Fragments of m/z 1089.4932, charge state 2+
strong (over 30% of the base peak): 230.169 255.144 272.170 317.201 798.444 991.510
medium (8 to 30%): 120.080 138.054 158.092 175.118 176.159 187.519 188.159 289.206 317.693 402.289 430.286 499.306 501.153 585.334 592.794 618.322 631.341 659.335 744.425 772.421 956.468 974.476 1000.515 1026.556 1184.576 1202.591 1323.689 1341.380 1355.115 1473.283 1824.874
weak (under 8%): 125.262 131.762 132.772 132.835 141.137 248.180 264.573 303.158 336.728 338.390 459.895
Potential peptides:
1) [TMT6plex]-SLS[Phospho]C[Carbamidomethyl]LS[Phospho]DLDGGVALEPR - 0.99
Precursor error: +1.8 ppm
Share of listed intensity explained: 59%
Bond coverage: 7 of 16
Protein: Protein phosphatase 1 regulatory subunit 3D (PPP1R3D, O95685)
Location: 23-39
Taxon: Homo sapiens
Measured neutral mass: 2176.972 Da
Matched peaks: 158.092: y(1)-17 | 175.118: y(1) | 230.169: tag ion | 255.144: y(2)-17 | 272.170: y(2) | 289.206: a(1) | 317.201: b(1) | 402.289: a(2) | 430.286: b(2) | 499.306: b(3)-98 | 585.334: y(5) | 659.335: b(4)-98 | 772.421: b(5)-98 | 798.444: y(8) | 1026.556: y(10) | 1323.689: y(13)-98

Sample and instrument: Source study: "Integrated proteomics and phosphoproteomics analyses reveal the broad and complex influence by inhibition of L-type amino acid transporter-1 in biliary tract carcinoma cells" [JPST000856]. The sample was prepared from Homo sapiens. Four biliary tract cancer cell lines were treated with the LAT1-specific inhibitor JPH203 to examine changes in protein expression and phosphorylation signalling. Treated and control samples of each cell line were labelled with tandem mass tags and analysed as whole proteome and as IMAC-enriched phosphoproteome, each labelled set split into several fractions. The sample: strain: KKU-213; material: biliary tract cancer cells; extract: IMAC phosphopeptide enrichment. Proteolytic enzyme: trypsin. Tandem mass spectra were obtained on Q Exactive.